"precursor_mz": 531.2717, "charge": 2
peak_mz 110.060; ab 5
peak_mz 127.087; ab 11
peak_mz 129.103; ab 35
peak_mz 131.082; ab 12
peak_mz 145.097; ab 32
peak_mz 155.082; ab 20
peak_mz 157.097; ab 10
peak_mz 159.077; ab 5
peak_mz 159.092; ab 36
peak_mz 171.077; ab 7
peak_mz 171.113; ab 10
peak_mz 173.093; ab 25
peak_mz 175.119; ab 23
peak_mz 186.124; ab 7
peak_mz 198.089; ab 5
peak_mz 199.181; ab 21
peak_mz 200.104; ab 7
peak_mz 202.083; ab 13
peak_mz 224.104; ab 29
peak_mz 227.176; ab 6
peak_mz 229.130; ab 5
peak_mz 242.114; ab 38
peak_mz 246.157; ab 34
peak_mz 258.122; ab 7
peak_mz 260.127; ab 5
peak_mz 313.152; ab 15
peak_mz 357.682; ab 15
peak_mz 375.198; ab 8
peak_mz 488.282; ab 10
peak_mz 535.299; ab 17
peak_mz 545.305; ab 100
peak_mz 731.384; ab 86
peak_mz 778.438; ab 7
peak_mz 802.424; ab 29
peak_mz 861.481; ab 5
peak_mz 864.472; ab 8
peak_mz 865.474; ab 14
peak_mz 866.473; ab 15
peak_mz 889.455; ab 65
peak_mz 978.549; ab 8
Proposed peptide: ATSAWGLEAR
Conf.: very strong, 99%
Lower-ranked matches: none close
Modifications: none | Theoretical neutral mass: 1060.5302 Da | Precursor mass error: -1.2 ppm | Intensity explained: 72% | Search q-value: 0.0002 | Neutral mass: 1060.529 Da
What each peak is:
175.119 → y1
246.157 → y2
375.198 → y3
488.282 → y4
545.305 → y5
731.384 → y6
802.424 → y7
889.455 → y8
173.093 → b2
260.127 → b3
229.130 → y2-NH3
357.682 → y6-NH3²⁺
155.082 → b2-H2O
242.114 → b3-H2O
313.152 → b4-H2O
145.097 → a2
131.082 → int(SA-CO)
159.077 → int(SA)
171.113 → int(GL)
258.122 → int(AW)
159.092 → immonium W

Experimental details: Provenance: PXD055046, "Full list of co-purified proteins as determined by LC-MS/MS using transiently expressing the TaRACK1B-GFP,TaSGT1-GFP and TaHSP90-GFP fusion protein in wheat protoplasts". Organism: Triticum aestivum. Sample conditions: material: protoplasts; genotype: transient expression of TaSGT1-GFP; treatment: bait TaSGT1-GFP; time: 16 h after transfection; extract: immunoprecipitation eluate. Protein digestion was performed with trypsin. Fragmentation used: HCD.